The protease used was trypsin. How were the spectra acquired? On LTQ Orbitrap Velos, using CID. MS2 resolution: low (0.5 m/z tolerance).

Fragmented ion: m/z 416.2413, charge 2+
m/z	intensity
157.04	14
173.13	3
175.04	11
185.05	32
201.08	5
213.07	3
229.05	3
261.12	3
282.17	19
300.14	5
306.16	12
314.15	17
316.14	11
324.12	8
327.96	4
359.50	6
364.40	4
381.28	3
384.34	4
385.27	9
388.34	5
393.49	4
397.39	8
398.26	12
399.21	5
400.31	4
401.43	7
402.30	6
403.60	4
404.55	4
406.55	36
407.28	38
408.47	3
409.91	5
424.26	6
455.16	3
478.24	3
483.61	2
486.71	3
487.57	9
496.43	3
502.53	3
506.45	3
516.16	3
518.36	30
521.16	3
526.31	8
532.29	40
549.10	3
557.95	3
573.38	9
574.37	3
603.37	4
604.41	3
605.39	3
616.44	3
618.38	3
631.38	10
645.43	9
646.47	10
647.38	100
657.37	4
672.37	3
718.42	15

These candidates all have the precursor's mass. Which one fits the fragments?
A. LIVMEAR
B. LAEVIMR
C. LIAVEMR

B fits best.

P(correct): 0.90
Annotation: 157.04 -> a2 or y1-H2O, 175.04 -> y1, 185.05 -> b2, 306.16 -> y2, 314.15 -> b3, 385.27 -> a4, 407.28 -> precursor-H2O^2, 518.36 -> y4, 526.31 -> b5, 647.38 -> y5, 657.37 -> b6, 718.42 -> y6